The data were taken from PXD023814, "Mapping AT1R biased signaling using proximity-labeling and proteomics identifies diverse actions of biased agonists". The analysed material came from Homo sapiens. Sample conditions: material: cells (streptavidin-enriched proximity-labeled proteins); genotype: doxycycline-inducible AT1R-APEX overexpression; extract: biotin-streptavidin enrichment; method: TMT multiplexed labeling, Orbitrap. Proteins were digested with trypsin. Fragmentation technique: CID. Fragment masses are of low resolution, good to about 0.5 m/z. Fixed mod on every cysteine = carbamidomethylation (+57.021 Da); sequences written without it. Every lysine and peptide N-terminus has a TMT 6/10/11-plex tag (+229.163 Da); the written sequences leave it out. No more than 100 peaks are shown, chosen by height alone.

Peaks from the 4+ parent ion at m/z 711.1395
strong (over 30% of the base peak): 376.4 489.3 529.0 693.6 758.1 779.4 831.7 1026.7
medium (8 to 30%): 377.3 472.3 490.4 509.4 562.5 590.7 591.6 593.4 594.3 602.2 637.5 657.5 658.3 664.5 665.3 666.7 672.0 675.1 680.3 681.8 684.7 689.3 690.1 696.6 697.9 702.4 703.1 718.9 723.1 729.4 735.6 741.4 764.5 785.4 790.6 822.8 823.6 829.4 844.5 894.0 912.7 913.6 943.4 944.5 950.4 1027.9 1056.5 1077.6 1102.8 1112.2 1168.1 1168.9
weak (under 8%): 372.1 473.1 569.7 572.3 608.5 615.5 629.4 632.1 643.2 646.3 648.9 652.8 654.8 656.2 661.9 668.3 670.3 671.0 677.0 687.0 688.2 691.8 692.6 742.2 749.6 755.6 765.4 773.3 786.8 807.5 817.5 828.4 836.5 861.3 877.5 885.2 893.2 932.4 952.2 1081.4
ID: DLAEEGVLEEAEFYNITSLIK [good, 90%]
Formula: C123[13C]8H207N25[15N]2O42; Calculated monoisotopic mass: 2840.5101 Da; Precursor error: +6.6 ppm; Share of listed intensity explained: 40%; Bond coverage: 14 of 20; From protein: BTB/POZ domain-containing protein KCTD5 (KCTD5, Q9NXV2); Organism: Homo sapiens
Interpreted peaks:
376.4: y1
377.3: y1 M+1
472.3: y2-NH3 or b7++
489.3: y2
490.4: y2 M+1
509.4: y7++
658.3: b4
664.5: y9++
689.3: y4
693.6: b11++
729.4: y10++
758.1: b12++
764.5: y11++
790.6: y5
829.4: y12++
831.7: b13++
844.5: b6
943.4: b7
944.5: b7 M+1
1026.7: b16++
1056.5: b8